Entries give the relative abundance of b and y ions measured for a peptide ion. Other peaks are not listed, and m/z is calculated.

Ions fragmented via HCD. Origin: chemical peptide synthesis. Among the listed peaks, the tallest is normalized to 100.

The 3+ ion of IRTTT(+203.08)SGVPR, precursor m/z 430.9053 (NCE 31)
175.119=92 "y1"
270.192=48 "b2"
272.172=90 "y2"
371.240=10 "y3"
410.214=8 "y6²⁺"
428.262=43 "y4"
515.294=88 "y5"
819.421=100 "y6"

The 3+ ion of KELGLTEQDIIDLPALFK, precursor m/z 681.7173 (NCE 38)
147.113=16 "y1"
258.145=10 "b2"
288.181=3 "y5²⁺"
294.181=37 "y2"
371.229=17 "b3"
407.265=24 "y3"
428.250=11 "b4"
507.759=4 "b9²⁺"
541.334=43 "b5"
575.355=100 "y5"
642.382=19 "b6"
688.439=38 "y6"
771.425=18 "b7"
803.466=58 "y7"
899.483=7 "b8"
916.550=38 "y8"
1014.510=71 "b9"
1029.634=4 "y9"
1127.594=11 "b10"
1144.661=4 "y10"
1355.705=2 "b12"

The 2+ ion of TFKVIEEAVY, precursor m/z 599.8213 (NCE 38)
182.081=100 "y1"
249.123=9 "b2"
281.150=12 "y2"
359.710=2 "b6²⁺"
377.218=7 "b3"
424.232=2 "b7²⁺"
476.287=22 "b4"
589.371=10 "b5"
718.413=11 "b6"
847.456=11 "b7"
918.493=15 "b8"

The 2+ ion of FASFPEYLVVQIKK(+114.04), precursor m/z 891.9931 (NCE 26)
219.113=12 "b2"
261.156=11 "y1"
306.145=23 "b3"
389.251=18 "y2"
453.213=7 "b4"
502.335=10 "y3"
550.266=2 "b5"
630.393=19 "y4"
665.890=65 "y10²⁺"
679.309=3 "b6"
729.462=28 "y5"
739.424=23 "y11²⁺"
782.940=17 "y12²⁺"
828.530=22 "y6"
842.372=4 "b7"
941.614=18 "y7"
955.456=4 "b8"
1054.524=5 "b9"
1104.678=11 "y8"
1153.593=3 "b10"
1233.720=7 "y9"
1281.651=2 "b11"
1330.773=100 "y10"
1394.735=3 "b12"
1477.841=3 "y11"
1564.873=4 "y12"

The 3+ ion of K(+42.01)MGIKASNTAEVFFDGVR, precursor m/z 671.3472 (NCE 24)
175.119=3 "y1"
302.153=12 "b2"
331.209=17 "y3"
370.690=9 "y6²⁺"
420.224=4 "y7²⁺"
436.737=2 "b8²⁺"
446.236=18 "y4"
472.259=7 "b4"
484.745=3 "y8²⁺"
487.260=27 "b9²⁺"
522.779=25 "b10²⁺"
587.300=89 "b11²⁺"
593.304=59 "y5"
636.834=37 "b12²⁺"
710.369=3 "b13²⁺"
740.373=100 "y6"
839.441=49 "y7"
855.944=27 "y16²⁺"
872.466=13 "b8"
921.464=4 "y17²⁺"
968.484=63 "y8"
973.514=11 "b9"
1039.521=14 "y9"
1044.551=14 "b10"
1173.593=24 "b11"
1272.662=8 "b12"

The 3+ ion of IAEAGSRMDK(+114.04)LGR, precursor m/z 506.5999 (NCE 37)
175.119=10 "y1"
185.128=16 "b2"
232.140=6 "y2"
314.171=2 "b3"
345.224=5 "y3"
495.269=1 "y7²⁺"
538.785=3 "y8²⁺"
567.296=15 "y9²⁺"
587.362=20 "y4"
602.814=51 "y10²⁺"
667.336=69 "y11²⁺"
702.389=6 "y5"
702.854=100 "y12²⁺"
833.430=9 "y6"

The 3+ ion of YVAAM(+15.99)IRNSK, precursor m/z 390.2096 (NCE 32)
147.113=31 "y1"
234.145=12 "y2"
263.139=19 "b2"
348.188=12 "y3"
382.708=38 "y6²⁺"
418.226=62 "y7²⁺"
453.745=100 "y8²⁺"
503.279=12 "y9²⁺"
504.289=38 "y4"
617.373=56 "y5"
764.408=31 "y6"
835.445=25 "y7"
906.483=12 "y8"

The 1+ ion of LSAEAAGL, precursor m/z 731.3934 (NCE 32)
132.102=17 "y1"
189.123=75 "y2"
201.123=50 "b2"
260.160=31 "y3"
272.160=89 "b3"
331.198=39 "y4"
401.203=100 "b4"
472.240=89 "b5"
543.277=64 "b6"
600.299=22 "b7"

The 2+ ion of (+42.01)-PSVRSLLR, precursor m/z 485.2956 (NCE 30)
175.119=100 "y1"
227.103=22 "b2"
288.203=8 "y2"
326.171=6 "b3"
372.248=7 "y6²⁺"
401.287=6 "y3"
482.272=10 "b4"
488.319=25 "y4"
569.304=4 "b5"
682.388=27 "b6"
795.472=85 "b7"

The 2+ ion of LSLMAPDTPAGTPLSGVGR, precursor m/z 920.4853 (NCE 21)
232.140=4 "y2"
314.207=4 "b3"
445.248=6 "b4"
475.262=4 "y5"
516.285=27 "b5"
662.846=33 "y14²⁺"
685.399=12 "y7"
698.365=23 "y15²⁺"
763.885=10 "y16²⁺"
820.427=6 "y17²⁺"
829.412=12 "b8"
843.468=4 "y9"
1011.558=31 "y11"
1112.606=6 "y12"
1155.571=6 "b12"
1227.633=2 "y13"
1324.686=100 "y14"
1395.723=15 "y15"

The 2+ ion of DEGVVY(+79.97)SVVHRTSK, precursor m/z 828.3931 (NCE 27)
147.113=3 "y1"
234.145=6 "y2"
245.077=9 "b2"
302.098=49 "b3"
335.193=14 "y3"
401.167=53 "b4"
491.294=38 "y4"
500.235=22 "b5"
578.779=20 "y9²⁺"
661.300=4 "b11²⁺"
677.848=22 "y11²⁺"
706.358=100 "y12²⁺"
711.824=16 "b12²⁺"
727.421=45 "y6"
743.265=17 "b6"
755.340=26 "b13²⁺"
770.880=98 "y13²⁺"
826.489=17 "y7"
830.297=9 "b7"
913.521=46 "y8"
929.365=9 "b8"
1028.434=14 "b9"
1156.551=59 "y9"
1165.493=21 "b10"
1255.620=54 "y10"
1321.594=8 "b11"
1411.709=4 "y12"

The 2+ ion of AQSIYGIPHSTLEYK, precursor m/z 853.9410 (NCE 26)
200.103=17 "b2"
287.135=13 "b3"
310.176=12 "y2"
400.219=6 "b4"
439.219=4 "y3"
487.751=4 "y8²⁺"
563.282=3 "b5"
653.350=4 "y5"
654.335=6 "y11²⁺"
710.877=6 "y12²⁺"
733.388=6 "b7"
740.383=5 "y6"
754.393=12 "y13²⁺"
877.441=4 "y7"
974.494=100 "y8"
1087.578=5 "y9"
1144.600=34 "y10"
1307.663=39 "y11"
1397.706=6 "b13"
1420.747=3 "y12"
1507.779=15 "y13"